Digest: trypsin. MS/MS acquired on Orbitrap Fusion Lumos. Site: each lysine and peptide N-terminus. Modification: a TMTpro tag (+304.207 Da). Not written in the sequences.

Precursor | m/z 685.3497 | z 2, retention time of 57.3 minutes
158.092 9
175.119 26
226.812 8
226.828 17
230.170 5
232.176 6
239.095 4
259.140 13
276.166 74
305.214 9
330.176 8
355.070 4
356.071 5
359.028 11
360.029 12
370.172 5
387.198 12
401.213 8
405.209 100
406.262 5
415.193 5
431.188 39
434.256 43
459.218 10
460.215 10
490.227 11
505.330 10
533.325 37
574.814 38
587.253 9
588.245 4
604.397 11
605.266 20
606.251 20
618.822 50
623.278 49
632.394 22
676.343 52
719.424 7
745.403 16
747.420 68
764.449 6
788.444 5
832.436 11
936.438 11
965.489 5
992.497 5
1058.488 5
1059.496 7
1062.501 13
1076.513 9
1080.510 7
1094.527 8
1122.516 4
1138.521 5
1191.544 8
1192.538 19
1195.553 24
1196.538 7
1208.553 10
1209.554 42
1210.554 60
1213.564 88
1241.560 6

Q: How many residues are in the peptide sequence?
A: It contains 8 residues.

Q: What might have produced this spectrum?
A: EVVDW[Dioxidation]ETR - good

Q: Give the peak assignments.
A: y1-NH3 = 158.092, y1 = 175.119, y2-NH3 = 259.140, y2 = 276.166, cleaved tag = 305.214, y3-H2O = 387.198, y3 = 405.209, a1 = 406.262, b1 = 434.256, y7-NH3^2 = 460.215, a2 = 505.330, b2 = 533.325, a3 = 604.397, y4-H2O = 605.266, y4-NH3 = 606.251, y4 = 623.278, b3 = 632.394, precursor-H2O^2 = 676.343, a4 = 719.424, b4 = 747.420, y7 = 936.438, b5 = 965.489, b6-H2O = 1076.513, b6 = 1094.527

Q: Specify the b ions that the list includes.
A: b1, b2, b3, b4, b5 and b6.

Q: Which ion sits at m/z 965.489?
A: The signal at m/z 965.489 is annotated b5: the first 5 residues (EVVDW), charge 1+.

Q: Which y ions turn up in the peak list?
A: y1, y2, y3, y4 and y7.